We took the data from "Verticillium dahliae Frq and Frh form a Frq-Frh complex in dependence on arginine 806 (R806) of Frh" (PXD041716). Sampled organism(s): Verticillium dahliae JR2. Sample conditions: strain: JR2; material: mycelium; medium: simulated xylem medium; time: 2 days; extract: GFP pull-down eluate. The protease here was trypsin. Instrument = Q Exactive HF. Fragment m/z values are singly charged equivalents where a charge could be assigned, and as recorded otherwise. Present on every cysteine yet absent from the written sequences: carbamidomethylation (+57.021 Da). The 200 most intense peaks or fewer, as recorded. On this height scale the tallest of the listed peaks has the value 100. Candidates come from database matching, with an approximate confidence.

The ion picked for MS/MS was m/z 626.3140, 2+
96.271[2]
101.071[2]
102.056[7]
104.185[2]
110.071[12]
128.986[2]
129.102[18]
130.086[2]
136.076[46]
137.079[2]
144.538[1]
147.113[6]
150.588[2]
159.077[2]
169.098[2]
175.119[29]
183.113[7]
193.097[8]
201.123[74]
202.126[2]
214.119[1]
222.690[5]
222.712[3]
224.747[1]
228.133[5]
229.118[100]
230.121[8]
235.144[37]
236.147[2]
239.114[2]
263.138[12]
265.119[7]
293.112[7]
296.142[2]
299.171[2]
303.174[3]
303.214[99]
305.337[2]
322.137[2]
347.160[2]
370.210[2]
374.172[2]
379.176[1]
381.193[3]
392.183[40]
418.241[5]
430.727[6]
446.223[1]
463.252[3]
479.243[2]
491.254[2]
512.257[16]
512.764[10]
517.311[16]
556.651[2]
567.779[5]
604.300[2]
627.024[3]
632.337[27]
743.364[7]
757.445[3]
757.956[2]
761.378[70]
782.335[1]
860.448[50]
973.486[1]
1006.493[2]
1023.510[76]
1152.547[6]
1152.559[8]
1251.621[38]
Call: VEYVEDVDKR 0.99
Mods: none
Calculated monoisotopic mass: 1250.6143 Da
Mass error: -0.7 ppm
Explained intensity: 86%
Bond coverage: 9 of 9
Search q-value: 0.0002
Annotation:
102.056 → E immonium
136.076 → Y immonium
137.079 → Y immonium isotope
175.119 → y1
201.123 → a2
202.126 → a2 isotope
229.118 → b2
230.121 → b2 isotope
235.144 → int. YV-CO
236.147 → int. YV-CO isotope
263.138 → int. YV
265.119 → int. EY-CO
293.112 → int. EY
303.214 → y2
374.172 → b3-H2O
381.193 → y6(2+)
392.183 → b3
418.241 → y3
430.727 → y7(2+)
463.252 → a4
491.254 → b4
512.257 → y8(2+)
517.311 → y4
567.779 → y9-H2O(2+)
632.337 → y5
743.364 → y6-H2O
761.378 → y6
860.448 → y7
1006.493 → y8-NH3
1023.510 → y8
1152.559 → y9
1251.621 → parent